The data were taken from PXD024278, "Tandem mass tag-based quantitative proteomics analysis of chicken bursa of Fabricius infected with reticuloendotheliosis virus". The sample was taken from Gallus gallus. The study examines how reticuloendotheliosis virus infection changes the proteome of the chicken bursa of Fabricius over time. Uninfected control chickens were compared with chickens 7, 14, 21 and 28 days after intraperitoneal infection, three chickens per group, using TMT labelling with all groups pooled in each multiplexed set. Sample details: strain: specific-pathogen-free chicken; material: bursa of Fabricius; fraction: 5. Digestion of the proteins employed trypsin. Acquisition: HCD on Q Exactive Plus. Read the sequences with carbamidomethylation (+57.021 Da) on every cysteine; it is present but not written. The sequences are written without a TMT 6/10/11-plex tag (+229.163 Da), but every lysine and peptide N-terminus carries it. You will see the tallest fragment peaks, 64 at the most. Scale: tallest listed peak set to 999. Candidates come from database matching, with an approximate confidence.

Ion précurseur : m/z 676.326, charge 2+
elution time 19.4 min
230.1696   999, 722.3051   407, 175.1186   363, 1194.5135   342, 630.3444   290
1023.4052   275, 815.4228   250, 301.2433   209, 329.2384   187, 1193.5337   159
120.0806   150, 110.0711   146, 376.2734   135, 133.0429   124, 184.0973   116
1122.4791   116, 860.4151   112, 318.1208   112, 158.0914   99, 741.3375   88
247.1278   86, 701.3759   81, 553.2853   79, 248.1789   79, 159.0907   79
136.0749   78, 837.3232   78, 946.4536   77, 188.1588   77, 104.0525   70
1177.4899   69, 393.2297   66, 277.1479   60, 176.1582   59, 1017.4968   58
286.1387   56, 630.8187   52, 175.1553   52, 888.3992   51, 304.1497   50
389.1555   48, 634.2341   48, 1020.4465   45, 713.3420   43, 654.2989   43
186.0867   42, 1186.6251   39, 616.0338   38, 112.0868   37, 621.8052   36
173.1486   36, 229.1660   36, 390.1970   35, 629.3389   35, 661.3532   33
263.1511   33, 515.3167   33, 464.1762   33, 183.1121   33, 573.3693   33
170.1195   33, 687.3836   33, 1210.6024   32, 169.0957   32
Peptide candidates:
1) VWDANMACR (0.99)
Elemental formula: C54[13C]4H91N16[15N]O16S2; Calculated mass: 1350.6376 Da; Intensity explained: 57%; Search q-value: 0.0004; Protein's organism: Gallus gallus; Order taken from the database: none
Marked peaks:
imm(M) 104.0525
imm(R-17) 112.0868
imm(C(cam)) 133.0429
y1-17 158.0914
imm(W) 159.0907
y1 175.1186
whole tag 230.1696
a1 301.2433
y2-17 318.1208
b1 329.2384
y3-17 389.1555
b2 515.3167
b3 630.3444
y5-17 634.2341
b4 701.3759
y6 722.3051
b5 815.4228
y7 837.3232
b6 946.4536
b7 1017.4968
y8 1023.4052